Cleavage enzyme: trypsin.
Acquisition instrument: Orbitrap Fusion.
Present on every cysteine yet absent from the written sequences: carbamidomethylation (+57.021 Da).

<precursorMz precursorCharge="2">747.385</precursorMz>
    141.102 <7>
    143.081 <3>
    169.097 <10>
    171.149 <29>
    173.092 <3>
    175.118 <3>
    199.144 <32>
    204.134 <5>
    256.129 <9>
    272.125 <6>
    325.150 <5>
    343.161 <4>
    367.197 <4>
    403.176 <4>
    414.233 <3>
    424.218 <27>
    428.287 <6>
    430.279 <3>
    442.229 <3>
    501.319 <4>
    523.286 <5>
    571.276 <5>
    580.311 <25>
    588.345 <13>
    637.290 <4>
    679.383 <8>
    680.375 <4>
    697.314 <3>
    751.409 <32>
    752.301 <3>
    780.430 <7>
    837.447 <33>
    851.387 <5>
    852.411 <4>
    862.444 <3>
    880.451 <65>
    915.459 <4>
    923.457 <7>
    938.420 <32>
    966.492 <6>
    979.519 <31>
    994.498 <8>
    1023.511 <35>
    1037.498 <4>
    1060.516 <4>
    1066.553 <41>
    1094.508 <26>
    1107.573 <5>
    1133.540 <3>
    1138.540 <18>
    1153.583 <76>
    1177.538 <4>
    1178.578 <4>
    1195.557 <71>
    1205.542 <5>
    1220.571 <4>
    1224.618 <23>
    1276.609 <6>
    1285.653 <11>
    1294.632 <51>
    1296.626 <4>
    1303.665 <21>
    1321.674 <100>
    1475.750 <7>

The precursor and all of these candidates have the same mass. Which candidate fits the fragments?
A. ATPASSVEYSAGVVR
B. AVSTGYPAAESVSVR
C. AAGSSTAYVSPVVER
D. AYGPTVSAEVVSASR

Choose A, ATPASSVEYSAGVVR. The number of matched b and y ions is 12 for A, 3 for B, 2 for C and 1 for D.

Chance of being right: 0.99
Labelled peaks:
y1+ 175.118
y4+ 430.279
y6+ 588.345
y7+ 751.409
y8+ 880.451
y9+ 979.519
y10+ 1066.553
y11+ 1153.583
y12+ 1224.618
y13+ 1321.674
b2+ 173.092
b13+ 1220.571
y8-H2O+ 862.444
y13-H2O+ 1303.665
PA-CO internal 141.102
PA internal 169.097
VV-CO internal 171.149
VV internal 199.144
PAS internal 256.129
PASS internal 343.161
PASSV internal 442.229
PASSVE internal 571.276